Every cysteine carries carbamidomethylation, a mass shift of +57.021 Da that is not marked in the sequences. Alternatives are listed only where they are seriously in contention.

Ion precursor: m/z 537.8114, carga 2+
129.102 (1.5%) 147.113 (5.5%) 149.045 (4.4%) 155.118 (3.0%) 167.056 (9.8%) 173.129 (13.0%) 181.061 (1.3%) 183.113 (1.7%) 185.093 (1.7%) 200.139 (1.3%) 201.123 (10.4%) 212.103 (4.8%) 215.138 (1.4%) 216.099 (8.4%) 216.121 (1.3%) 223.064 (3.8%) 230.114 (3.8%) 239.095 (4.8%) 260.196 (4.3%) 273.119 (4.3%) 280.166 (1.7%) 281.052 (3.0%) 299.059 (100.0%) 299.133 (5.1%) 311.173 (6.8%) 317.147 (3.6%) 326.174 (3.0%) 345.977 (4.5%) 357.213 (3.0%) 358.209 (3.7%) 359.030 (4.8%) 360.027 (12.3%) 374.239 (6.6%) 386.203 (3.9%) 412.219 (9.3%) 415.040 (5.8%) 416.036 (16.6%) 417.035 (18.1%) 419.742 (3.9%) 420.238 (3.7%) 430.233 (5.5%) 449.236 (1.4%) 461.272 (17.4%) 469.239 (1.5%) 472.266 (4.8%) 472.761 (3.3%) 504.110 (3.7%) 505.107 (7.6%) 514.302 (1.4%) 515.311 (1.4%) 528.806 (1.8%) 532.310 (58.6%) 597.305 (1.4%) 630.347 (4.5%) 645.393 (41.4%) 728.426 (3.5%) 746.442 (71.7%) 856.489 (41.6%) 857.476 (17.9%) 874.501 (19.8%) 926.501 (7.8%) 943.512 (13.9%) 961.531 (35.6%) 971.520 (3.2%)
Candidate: LSQTIASNIK (confidence 99%)
Mods: none | Calculated monoisotopic mass: 1073.6081 Da | Matched intensity: 62% | Cleavages seen: 9 of 9 | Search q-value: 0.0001 | Order taken from the database: none
Fragment annotation:
129.102,y1-H2O
147.113,y1
173.129,a2
183.113,b2-H2O
201.123,b2
212.103,internal-QT-H2O
215.138,internal-TI
216.099,internal-SQ
230.114,internal-QT
260.196,y2
273.119,internal-ASN
299.133,internal-SQT-H2O
311.173,b3-H2O
317.147,internal-SQT
357.213,y3-NH3
374.239,y3
386.203,internal-IASN
412.219,b4-H2O
430.233,b4
461.272,y4
472.266,y9-H2O^2
472.761,y9-NH3^2
514.302,y5-H2O
528.806,precursor-H2O^2
532.310,y5
645.393,y6
728.426,y7-H2O
746.442,y7
856.489,y8-H2O
857.476,y8-NH3
874.501,y8
961.531,y9

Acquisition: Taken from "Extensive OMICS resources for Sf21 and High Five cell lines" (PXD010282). The study's record names Spodoptera frugiperda and Trichoplusia ni. Recorded for this sample: strain: High Five; material: cells; extract: tryptic peptides, high pH reversed-phase prefractionated; method: MaxQuant Andromeda peak list, HCD FTMS. Protease: trypsin. These are deconvoluted peaks, so an ion of higher charge, the precursor included, can appear at its 1+ m/z.